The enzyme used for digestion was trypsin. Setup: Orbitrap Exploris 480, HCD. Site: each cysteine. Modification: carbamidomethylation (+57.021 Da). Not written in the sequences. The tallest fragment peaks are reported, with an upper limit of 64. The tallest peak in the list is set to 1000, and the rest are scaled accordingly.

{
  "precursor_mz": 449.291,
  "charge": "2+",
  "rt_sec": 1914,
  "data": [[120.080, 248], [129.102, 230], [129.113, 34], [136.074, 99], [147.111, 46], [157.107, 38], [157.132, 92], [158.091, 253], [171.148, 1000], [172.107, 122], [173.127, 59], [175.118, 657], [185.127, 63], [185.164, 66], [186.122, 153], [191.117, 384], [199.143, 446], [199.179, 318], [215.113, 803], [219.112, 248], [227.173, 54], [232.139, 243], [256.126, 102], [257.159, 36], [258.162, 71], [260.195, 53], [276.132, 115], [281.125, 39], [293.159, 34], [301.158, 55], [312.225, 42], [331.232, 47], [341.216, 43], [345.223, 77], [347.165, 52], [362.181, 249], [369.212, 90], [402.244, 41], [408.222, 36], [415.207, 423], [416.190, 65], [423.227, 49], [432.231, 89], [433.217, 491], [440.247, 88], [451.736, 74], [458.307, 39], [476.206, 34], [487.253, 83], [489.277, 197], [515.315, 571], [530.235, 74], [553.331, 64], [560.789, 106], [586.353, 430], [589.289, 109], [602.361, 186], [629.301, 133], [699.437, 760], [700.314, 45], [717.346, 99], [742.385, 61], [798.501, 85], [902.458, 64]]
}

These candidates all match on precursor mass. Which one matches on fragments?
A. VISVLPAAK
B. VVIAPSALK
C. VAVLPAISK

The answer is VVIAPSALK, option B.

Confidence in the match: almost certain
Peak identities:
mz,ion
129.102,y(1)-H2O
147.111,y(1)
171.148,a(2)
199.143,b(2)
256.126,int APS
258.162,y(5)++
260.195,y(2)
312.225,b(3)
331.232,y(3)
341.216,y(7)-H2O++
369.212,int IAPS
515.315,y(5)
586.353,y(6)
699.437,y(7)
798.501,y(8)